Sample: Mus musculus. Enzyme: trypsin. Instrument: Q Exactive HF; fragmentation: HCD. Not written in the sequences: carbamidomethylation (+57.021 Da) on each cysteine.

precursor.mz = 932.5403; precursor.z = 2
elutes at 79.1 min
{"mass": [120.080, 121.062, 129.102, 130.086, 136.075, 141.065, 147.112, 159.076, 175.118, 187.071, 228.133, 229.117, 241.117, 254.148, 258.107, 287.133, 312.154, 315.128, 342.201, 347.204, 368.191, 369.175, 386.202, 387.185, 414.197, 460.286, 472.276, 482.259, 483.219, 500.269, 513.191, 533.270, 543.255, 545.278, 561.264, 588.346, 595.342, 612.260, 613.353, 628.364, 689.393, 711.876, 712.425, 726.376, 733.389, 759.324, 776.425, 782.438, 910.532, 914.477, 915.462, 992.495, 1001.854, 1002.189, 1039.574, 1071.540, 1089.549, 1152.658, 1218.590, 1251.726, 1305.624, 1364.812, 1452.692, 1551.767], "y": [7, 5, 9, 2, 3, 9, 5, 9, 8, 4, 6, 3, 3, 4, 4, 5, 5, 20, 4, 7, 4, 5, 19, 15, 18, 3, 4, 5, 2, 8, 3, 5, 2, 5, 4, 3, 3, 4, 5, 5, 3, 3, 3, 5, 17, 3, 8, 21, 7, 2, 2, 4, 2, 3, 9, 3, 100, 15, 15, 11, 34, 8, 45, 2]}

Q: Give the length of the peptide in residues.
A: Peptide length = 18 residues.

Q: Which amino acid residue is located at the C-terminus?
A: That is lysine (K).

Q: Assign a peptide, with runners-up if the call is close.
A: ASIDILVIEKPGPPSSIK (prob. 99%)

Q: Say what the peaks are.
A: 129.102 -> y1-H2O, 130.086 -> y1-NH3, 141.065 -> b2-H2O, 147.112 -> y1, 159.076 -> b2, 254.148 -> b3-H2O, 342.201 -> int(IDI), 369.175 -> b4-H2O, 387.185 -> b4, 472.276 -> a5, 482.259 -> b5-H2O, 500.269 -> b5, 595.342 -> b6-H2O, 613.353 -> b6, 628.364 -> y6, 712.425 -> b7, 782.438 -> y8, 910.532 -> y9, 1039.574 -> y10, 1152.658 -> y11, 1251.726 -> y12, 1364.812 -> y13

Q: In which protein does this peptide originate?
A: Myosin-binding protein H (Mybph, P70402), residues 263 to 280.

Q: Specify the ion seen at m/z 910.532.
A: At m/z 910.532 the ion is y9, which denotes the last 9 residues (KPGPPSSIK), charge 1+.